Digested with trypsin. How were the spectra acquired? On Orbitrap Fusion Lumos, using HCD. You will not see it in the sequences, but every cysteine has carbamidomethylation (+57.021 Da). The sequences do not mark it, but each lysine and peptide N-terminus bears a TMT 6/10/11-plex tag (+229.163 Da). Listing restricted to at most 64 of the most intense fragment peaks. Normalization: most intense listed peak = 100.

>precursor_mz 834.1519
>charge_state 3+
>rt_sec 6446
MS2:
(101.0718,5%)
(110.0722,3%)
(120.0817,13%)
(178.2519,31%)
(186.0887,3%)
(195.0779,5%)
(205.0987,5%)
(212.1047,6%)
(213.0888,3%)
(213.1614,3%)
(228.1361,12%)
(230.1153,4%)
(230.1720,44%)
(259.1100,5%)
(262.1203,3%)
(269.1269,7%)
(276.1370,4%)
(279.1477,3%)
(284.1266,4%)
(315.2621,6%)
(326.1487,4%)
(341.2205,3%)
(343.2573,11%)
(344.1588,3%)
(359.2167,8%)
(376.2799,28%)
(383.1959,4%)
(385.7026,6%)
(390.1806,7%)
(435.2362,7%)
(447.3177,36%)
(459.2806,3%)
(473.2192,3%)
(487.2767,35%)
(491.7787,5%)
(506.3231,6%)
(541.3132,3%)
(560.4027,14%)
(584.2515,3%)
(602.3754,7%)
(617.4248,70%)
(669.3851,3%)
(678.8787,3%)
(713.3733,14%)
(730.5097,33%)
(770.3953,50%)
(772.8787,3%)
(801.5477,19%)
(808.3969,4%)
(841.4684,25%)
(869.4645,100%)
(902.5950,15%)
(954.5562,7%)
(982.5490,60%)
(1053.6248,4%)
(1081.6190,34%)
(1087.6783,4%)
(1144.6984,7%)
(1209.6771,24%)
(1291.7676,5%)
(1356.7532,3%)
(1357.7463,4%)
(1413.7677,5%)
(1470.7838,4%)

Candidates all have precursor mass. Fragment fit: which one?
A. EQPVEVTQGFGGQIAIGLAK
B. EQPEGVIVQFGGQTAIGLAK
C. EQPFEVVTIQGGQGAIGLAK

The answer is B.

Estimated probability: 99%
Ion assignments: 101.0718 imm(Q) | 120.0817 imm(F) | 186.0887 internal GQ | 205.0987 internal FG | 212.1047 internal QT-18 | 213.1614 internal VI | 228.1361 internal VQ | 230.1153 internal QT | 230.1720 cleaved tag | 262.1203 internal FGG | 276.1370 internal QF | 284.1266 internal PEG | 341.2205 internal IVQ | 344.1588 internal GGQT | 359.2167 b1 | 376.2799 y1 | 383.1959 internal PEGV | 390.1806 internal QFGG | 447.3177 y2 | 459.2806 a2 | 487.2767 b2 | 560.4027 y3 | 617.4248 y4 | 713.3733 b4 | 730.5097 y5 | 770.3953 b5 | 801.5477 y6 | 841.4684 a6 | 869.4645 b6 | 902.5950 y7 | 954.5562 a7 | 982.5490 b7 | 1053.6248 a8 | 1081.6190 b8 | 1087.6783 y9 | 1144.6984 y10 | 1209.6771 b9 | 1291.7676 y11 | 1356.7532 b10 | 1357.7463 b10 13C | 1413.7677 b11 | 1470.7838 b12